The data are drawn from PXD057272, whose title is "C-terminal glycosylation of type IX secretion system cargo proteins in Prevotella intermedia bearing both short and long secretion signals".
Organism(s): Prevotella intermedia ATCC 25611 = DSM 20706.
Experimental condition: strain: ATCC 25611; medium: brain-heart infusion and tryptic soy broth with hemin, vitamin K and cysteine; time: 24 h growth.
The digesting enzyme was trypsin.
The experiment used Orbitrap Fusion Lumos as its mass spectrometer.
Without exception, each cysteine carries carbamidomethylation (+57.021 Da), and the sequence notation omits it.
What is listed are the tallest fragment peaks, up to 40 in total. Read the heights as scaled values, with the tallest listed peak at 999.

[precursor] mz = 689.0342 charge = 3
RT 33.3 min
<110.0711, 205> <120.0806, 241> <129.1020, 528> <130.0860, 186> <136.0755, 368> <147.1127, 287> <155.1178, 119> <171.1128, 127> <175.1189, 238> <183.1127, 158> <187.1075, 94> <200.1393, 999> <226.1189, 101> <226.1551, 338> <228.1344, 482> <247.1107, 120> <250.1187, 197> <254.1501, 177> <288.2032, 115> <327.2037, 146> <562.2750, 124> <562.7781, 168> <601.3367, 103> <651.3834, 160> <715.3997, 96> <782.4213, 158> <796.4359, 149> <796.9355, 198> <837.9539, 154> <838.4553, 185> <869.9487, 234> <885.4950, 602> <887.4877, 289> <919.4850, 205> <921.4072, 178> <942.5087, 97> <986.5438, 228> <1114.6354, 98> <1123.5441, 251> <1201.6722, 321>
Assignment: NIVM[Oxidation]YNISKTPHSYILR (0.99)
Monoisotopic mass: 2064.0826 Da
Precursor mass error: -0.9 ppm
Explained intensity: 61%
Bonds covered: 10 of 16
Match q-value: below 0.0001
Measured neutral mass: 2064.081 Da
Stretches of unproven order: N1-I2, Y5-I7, P11-H12, S13-I15
Labelled peaks: imm H 110.0711; imm Y 136.0755; y1 175.1189; a2 200.1393; b2 228.1344; int VM[Oxidation] 247.1107; y2 288.2032; b3 327.2037; y10^2+ 601.3367; y5 651.3834; y13^2+ 796.4359; y13^2+ M+1 796.9355; y14-64^2+ 837.9539; y14-64^2+ M+1 838.4553; y14^2+ 869.9487; y7 885.4950; y15-64^2+ 887.4877; y15^2+ 919.4850; y8 986.5438; y9 1114.6354; y10 1201.6722